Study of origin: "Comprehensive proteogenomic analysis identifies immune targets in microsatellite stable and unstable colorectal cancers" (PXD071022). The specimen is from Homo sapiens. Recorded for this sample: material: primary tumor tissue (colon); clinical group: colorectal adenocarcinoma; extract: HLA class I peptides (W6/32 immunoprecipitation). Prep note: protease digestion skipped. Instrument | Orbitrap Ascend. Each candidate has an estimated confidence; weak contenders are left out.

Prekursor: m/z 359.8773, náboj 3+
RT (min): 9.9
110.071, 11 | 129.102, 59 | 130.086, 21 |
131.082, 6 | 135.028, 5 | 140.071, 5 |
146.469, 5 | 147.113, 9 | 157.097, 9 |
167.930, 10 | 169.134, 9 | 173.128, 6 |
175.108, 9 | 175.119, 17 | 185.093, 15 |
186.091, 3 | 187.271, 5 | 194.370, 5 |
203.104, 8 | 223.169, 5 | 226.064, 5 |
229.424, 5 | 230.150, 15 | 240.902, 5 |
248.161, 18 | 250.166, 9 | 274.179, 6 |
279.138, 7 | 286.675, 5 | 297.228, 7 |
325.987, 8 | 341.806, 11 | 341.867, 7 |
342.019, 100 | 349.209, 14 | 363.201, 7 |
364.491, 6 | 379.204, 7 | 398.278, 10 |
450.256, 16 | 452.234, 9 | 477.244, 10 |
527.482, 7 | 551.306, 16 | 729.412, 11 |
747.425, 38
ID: TTKPVTTTTK
How sure: near certain, 99%
Formula: C46H84N12O17
Monoisotopic mass: 1076.6077 Da
Mass error: +2.2 ppm
Cleavages seen: 7 of 9
From protein: Collagen alpha-3(VI) chain (COL6A3, P12111)
Organism: Homo sapiens
Residues the ladder does not order: P4-V5
Peak assignments:
ion	m/z
y1	147.113
y2	248.161
y3	349.209
y3++	175.108
y4	450.256
y5	551.306
y7	747.425
b2	203.104
b7	729.412
y1-H2O	129.102
y1-NH3	130.086
y2-H2O	230.150
b2-H2O	185.093
b3-H2O++	157.097